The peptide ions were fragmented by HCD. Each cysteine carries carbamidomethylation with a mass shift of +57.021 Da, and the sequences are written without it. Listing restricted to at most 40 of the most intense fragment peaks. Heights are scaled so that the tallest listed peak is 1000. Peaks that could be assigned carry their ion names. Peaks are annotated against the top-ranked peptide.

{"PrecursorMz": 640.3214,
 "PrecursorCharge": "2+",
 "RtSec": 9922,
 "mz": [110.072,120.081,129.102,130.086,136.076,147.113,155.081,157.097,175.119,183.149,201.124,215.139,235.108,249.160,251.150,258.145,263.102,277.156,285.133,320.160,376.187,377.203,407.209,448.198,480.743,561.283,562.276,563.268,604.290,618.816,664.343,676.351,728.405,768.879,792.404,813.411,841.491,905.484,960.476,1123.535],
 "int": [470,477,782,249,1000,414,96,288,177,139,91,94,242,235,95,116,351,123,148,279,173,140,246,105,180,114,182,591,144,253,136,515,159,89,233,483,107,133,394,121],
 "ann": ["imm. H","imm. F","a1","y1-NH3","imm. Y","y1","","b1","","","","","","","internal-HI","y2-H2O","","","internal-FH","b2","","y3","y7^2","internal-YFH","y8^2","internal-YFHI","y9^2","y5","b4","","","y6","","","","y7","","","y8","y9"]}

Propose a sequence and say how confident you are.
[Carbamyl]-LYFHIGETEK
Estimated confidence: 0.99
Close rivals: none